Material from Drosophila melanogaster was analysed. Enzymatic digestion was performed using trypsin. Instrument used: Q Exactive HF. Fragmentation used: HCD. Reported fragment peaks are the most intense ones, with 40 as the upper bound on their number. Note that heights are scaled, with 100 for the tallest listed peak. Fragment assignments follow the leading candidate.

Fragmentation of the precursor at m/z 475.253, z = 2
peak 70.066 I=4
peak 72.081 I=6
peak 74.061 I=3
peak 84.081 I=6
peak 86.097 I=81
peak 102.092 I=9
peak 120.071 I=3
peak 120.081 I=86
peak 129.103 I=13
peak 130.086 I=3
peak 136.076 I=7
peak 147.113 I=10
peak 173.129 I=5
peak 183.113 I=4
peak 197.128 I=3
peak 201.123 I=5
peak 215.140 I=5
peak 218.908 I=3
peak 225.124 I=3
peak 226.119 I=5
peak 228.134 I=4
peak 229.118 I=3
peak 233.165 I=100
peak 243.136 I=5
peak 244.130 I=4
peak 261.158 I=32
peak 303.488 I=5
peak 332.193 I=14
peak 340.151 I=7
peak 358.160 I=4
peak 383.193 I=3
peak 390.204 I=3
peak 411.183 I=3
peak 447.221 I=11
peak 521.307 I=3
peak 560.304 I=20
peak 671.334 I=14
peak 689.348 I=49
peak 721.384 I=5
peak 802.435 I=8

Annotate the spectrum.
147.113 → y1
332.193 → y3
447.221 → y4
560.304 → y5
802.435 → y7
261.158 → b2
390.204 → b3
689.348 → b6
129.103 → y1-H2O
130.086 → y1-NH3
244.130 → y2-NH3
671.334 → b6-H2O
233.165 → a2
201.123 → int. LD-CO
215.140 → int. IE-CO
225.124 → int. IE-H2O
229.118 → int. LD
243.136 → int. IE
340.151 → int. ELD-H2O
358.160 → int. ELD
84.081 → immonium K-NH3
86.097 → immonium L/I
120.081 → immonium F

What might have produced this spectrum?
1. FIELDANK (confidence 0.99)

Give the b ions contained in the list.
b2, b3 and b6.

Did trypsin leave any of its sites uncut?
No missed cleavages.